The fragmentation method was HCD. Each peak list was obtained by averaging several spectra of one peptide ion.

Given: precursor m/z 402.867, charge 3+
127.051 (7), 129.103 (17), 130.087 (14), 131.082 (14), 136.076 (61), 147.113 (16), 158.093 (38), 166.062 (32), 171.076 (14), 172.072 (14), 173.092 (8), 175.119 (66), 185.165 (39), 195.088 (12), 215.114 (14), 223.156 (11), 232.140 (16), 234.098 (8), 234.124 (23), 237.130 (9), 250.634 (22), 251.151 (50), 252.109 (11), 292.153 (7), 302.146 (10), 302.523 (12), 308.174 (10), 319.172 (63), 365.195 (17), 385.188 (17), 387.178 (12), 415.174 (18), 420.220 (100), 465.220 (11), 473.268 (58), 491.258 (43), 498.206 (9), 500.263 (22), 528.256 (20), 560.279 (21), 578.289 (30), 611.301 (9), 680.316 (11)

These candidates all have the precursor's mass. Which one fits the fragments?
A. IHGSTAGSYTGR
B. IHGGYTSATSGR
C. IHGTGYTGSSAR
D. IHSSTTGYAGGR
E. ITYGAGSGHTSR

Answer: B
How many b and y ions match? 5 for A, 10 for B, 5 for C, 3 for D and 3 for E.

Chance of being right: 99%
Assigned peaks: 136.076 is imm. Y, 158.093 is y1-NH3, 173.092 is internal-AT, 175.119 is y1, 195.088 is internal-HG, 215.114 is y2-NH3, 223.156 is a2, 232.140 is y2, 237.130 is y5-H2O²⁺, 251.151 is b2, 252.109 is internal-HGG, 302.146 is y3-NH3, 308.174 is b3, 319.172 is y3, 365.195 is b4, 385.188 is b8-H2O²⁺, 415.174 is internal-HGGY, 420.220 is y4, 491.258 is y5, 500.263 is a5, 528.256 is b5, 560.279 is y6-H2O, 578.289 is y6, 611.301 is b6-H2O